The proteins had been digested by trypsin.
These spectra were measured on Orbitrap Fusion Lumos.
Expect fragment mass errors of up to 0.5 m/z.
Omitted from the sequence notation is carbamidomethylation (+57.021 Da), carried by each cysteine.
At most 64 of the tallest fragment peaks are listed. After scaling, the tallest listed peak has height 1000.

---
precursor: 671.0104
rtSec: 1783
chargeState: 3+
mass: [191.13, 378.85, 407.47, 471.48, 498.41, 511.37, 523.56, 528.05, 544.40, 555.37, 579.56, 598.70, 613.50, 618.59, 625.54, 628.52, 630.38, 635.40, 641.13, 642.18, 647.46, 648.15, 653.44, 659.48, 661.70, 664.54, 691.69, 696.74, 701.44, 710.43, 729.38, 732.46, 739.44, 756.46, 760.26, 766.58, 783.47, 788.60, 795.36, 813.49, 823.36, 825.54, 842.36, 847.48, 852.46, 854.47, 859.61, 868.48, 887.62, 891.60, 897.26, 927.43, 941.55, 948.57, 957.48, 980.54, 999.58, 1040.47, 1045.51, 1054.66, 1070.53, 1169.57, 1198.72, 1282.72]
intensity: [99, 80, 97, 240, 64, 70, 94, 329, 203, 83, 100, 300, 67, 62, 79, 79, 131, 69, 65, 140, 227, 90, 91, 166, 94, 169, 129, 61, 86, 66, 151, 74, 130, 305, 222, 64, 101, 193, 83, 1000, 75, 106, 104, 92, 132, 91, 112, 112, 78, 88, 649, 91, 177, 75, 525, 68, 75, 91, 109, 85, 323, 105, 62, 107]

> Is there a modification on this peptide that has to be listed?
No.

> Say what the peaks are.
544.40 is y5+, 659.48 is y6+, 756.46 is y7+, 378.85 is y7++, 813.49 is y8+, 407.47 is y8++, 941.55 is y9+, 471.48 is y9++, 1054.66 is y10+, 528.05 is y10++, 1169.57 is y11+, 1282.72 is y12+, 642.18 is y12++, 691.69 is y13++, 760.26 is y14++, 788.60 is y15++, 868.48 is y16++, 579.56 is y16+++, 897.26 is y17++, 598.70 is y17+++, 647.46 is y18+++, 630.38 is b6+, 729.38 is b7+, 842.36 is b8+, 957.48 is b9+, 1070.53 is b10+, 1198.72 is b11+, 628.52 is b12++, 739.44 is y7-NH3+, 859.61 is y16-H2O++, 191.13 is a2+

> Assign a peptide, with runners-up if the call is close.
AFGCGHVLDIKGPDGQLAR
Assignment confidence: 99%

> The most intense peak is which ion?
Ion: y8+. m/z: 813.49. Corresponds to the last 8 residues (GPDGQLAR), charge 1+.

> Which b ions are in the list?
b6, b7, b8, b9, b10, b11 and b12.

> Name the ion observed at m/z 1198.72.
Peak m/z 1198.72 -> b11+: the first 11 residues (AFGCGHVLDIK), charge 1+.

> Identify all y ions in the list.
y5, y6, y7, y8, y9, y10, y11, y12, y13, y14, y15, y16, y17 and y18.